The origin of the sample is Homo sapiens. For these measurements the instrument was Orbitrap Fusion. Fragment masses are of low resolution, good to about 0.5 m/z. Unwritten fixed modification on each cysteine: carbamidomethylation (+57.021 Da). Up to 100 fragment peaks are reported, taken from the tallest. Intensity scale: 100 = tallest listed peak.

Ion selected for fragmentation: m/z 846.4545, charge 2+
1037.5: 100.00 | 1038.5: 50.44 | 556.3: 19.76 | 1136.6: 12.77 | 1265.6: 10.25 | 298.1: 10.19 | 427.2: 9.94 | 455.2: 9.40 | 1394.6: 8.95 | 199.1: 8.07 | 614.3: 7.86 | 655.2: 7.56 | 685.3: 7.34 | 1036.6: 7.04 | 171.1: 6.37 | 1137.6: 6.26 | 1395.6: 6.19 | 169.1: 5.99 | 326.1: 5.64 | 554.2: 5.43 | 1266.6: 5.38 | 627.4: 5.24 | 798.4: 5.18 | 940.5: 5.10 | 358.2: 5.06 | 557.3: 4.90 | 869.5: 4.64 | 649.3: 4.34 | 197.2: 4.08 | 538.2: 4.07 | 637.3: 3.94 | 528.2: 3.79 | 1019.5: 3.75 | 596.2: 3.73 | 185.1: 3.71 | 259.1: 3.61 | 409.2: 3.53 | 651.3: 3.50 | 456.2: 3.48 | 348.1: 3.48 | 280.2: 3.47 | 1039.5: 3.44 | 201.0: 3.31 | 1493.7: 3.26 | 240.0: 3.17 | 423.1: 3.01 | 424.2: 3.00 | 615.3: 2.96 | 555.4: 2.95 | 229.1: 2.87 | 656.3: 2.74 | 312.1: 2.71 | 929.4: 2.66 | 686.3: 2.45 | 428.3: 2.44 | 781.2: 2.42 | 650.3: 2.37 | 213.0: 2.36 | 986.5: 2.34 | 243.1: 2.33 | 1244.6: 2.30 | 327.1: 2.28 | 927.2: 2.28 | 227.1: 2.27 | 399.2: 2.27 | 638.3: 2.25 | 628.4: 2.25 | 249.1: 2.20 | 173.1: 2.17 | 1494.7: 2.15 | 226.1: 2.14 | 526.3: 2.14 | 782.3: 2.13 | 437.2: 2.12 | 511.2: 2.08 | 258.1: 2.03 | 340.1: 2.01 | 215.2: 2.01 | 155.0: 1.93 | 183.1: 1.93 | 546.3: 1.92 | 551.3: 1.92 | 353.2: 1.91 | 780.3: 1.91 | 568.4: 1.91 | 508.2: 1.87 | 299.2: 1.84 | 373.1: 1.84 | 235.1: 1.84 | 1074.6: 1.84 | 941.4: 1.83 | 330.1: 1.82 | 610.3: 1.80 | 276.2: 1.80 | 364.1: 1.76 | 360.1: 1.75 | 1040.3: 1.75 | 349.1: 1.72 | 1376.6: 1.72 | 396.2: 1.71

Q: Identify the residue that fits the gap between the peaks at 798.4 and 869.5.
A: For a gap of 71.1, the match is alanine (A), with residue mass 71.0.

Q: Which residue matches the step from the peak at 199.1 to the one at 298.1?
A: The step is 99.0; valine (V) has residue mass 99.1 and matches it.

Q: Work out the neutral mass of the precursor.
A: 1690.894 Da, calculated as (m/z − 1.00728) × 2.

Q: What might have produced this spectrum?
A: TPVEEVPAAIAPFQGR[Label:13C(6)15N(4)], 99%

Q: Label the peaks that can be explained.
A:
  171.1 a(2)
  185.1 y(1)
  199.1 b(2)
  280.2 b(3)-H2O
  298.1 b(3)
  399.2 a(4)
  409.2 b(4)-H2O
  427.2 b(4)
  428.3 b(4)+i
  528.2 a(5)
  538.2 b(5)-H2O
  556.3 b(5)
  557.3 b(5)+i
  596.2 y(5)-H2O
  614.3 y(5)
  615.3 y(5)+i
  627.4 a(6)
  637.3 b(6)-H2O
  655.2 b(6)
  656.3 b(6)+i
  685.3 y(6)
  686.3 y(6)+i
  798.4 y(7)
  869.5 y(8)
  940.5 y(9)
  941.4 y(9)+i
  1019.5 y(10)-H2O
  1037.5 y(10)
  1038.5 y(10)+i
  1136.6 y(11)
  1137.6 y(11)+i
  1265.6 y(12)
  1266.6 y(12)+i
  1394.6 y(13)
  1395.6 y(13)+i
  1493.7 y(14)
  1494.7 y(14)+i

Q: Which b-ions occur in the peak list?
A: b2, b3, b4, b5 and b6.

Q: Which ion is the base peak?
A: Peak m/z 1037.5 -> y(10): the last 10 residues (PAAIAPFQGR), charge 1+.

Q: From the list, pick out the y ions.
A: y1, y5, y6, y7, y8, y9, y10, y11, y12, y13 and y14.